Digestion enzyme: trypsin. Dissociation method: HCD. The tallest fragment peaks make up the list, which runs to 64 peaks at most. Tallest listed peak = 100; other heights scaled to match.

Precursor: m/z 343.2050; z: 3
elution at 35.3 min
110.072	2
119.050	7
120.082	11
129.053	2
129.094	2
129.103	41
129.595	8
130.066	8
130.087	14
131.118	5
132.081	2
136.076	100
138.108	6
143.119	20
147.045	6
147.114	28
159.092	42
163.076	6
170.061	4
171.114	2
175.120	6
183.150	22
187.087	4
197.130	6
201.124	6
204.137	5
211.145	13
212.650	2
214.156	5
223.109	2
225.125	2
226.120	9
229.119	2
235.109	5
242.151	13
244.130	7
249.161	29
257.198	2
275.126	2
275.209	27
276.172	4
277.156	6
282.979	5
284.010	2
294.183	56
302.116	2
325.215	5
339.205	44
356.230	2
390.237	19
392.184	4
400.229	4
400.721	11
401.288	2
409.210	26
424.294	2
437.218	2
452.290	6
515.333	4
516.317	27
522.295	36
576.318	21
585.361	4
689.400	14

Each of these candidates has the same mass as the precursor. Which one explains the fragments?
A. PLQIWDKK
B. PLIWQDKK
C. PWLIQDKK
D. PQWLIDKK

A, which is PLQIWDKK. b and y ions matched in the spectrum: 9 for A, 5 for B, 4 for C and 5 for D.

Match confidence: high
Matched peaks: 129.103 y1-H2O; 129.595 y2-NH3²⁺; 130.087 y1-NH3; 138.108 y2²⁺; 147.114 y1; 159.092 imm. W; 183.150 a2; 211.145 b2; 257.198 y2-H2O; 275.209 y2; 339.205 b3; 390.237 y3; 400.229 y6-H2O²⁺; 400.721 y6-NH3²⁺; 424.294 a4; 452.290 b4; 576.318 y4; 689.400 y5